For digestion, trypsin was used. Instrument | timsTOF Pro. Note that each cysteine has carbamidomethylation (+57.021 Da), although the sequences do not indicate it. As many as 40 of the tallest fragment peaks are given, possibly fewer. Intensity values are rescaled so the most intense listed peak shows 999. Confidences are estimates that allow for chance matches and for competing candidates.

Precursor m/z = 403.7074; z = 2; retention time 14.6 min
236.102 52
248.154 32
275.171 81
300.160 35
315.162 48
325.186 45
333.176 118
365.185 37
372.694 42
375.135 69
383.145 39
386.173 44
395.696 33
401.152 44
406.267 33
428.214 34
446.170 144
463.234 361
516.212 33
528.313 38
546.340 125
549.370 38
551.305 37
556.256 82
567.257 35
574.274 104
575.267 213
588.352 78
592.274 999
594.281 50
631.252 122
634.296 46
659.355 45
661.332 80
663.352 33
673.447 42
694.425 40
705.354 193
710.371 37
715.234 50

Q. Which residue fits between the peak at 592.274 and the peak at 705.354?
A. Here the gap is 113.080, a match for leucine or isoleucine (L/I) with its residue mass of 113.084.

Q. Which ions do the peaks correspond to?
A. y3+ at 275.171; y5+ at 463.234; y6+ at 592.274; y7+ at 705.354; y6-H2O+ at 574.274; int(EGMG) at 375.135

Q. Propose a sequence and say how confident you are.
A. TLEGMGAK
Assignment confidence: high

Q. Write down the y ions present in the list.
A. y3, y5, y6 and y7.

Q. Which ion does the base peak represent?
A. That's y6+ at m/z 592.274, in other words the last 6 residues (EGMGAK), charge 1+.